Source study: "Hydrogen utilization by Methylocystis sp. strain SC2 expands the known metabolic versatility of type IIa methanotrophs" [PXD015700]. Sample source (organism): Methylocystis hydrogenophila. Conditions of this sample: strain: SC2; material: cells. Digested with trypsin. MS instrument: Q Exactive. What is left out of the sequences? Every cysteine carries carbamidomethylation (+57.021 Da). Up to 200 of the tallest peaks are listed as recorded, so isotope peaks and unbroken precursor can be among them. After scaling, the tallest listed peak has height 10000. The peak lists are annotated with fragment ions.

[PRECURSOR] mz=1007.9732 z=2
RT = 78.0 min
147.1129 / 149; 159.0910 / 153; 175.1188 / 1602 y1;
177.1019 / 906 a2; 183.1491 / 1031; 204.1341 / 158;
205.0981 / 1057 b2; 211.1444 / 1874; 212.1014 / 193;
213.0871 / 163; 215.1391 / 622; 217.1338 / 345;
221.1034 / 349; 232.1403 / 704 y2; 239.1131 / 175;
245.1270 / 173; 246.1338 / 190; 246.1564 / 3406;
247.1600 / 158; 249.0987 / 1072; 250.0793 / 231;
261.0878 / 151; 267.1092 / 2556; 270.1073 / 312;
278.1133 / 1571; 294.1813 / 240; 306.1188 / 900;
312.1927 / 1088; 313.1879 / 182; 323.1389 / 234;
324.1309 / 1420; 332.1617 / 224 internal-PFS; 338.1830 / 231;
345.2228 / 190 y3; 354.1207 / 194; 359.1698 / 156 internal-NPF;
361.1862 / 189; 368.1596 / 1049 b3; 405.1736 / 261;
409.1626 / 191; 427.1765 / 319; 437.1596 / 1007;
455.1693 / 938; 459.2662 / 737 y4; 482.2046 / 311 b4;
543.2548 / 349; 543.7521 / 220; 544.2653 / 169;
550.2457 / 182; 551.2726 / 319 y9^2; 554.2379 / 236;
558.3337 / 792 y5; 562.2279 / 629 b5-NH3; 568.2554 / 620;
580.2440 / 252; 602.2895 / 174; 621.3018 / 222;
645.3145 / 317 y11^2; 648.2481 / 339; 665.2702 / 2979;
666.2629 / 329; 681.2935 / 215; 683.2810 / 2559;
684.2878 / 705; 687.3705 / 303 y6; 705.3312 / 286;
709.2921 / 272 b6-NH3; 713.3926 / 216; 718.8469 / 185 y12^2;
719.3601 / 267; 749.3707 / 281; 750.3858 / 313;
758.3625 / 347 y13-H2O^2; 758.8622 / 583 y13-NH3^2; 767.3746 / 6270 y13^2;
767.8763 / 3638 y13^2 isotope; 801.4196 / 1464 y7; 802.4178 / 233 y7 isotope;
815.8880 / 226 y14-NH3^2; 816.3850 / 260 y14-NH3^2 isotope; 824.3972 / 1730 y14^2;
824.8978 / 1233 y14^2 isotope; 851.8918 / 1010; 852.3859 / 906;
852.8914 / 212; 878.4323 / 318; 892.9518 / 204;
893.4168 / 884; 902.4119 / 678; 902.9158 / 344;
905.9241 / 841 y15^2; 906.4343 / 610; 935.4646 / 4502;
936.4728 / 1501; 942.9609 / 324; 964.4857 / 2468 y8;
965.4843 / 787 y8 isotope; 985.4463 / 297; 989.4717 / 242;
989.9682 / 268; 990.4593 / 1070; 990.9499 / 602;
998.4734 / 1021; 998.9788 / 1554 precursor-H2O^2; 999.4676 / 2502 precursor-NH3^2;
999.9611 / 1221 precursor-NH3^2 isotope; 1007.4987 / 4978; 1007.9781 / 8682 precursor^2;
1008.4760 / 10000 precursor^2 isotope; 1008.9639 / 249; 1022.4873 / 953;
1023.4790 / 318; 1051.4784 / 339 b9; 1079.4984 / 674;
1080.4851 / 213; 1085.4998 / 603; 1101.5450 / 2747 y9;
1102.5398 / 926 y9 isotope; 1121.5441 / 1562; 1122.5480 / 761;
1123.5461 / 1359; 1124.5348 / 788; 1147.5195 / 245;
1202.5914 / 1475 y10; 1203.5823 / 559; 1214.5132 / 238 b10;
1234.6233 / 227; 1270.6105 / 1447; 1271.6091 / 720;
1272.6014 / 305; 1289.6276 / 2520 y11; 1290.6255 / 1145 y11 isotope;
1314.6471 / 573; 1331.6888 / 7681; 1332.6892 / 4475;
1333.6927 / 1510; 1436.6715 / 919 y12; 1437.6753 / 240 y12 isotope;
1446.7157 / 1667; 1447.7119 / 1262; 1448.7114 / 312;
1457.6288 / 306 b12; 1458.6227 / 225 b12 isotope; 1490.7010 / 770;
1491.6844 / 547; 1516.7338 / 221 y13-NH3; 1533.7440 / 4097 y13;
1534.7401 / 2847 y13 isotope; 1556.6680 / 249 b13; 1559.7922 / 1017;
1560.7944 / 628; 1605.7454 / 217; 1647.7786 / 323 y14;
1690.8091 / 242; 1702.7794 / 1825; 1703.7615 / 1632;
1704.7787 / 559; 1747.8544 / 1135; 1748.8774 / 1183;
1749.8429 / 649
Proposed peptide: GFYNPFSTHYNEVNLGR
Assignment confidence: very high
Mods: none; Chemical formula: C92H127N25O27; Theoretical neutral mass: 2013.9333 Da; Intensity explained: 44%; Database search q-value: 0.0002; Source protein: Large ribosomal subunit protein uL15 (rplO, A0ABX6EJG5); Protein positions: 64-80; Measured neutral mass: 2013.932 Da; Order not shown by the fragments: G1-F2
Probably mixed in: EHGMLDPLWGQGNQIYR (2+, m/z 1007.48): b2 267.11, b3 324.13, y2 338.18, b4 455.17, b5 568.26, b6 683.28, y6 750.39, b8 893.42, y8 935.46, b9 1079.50, y9 1121.54, y10 1234.62, y11 1331.69, y12 1446.72, y13 1559.79, y15 1747.85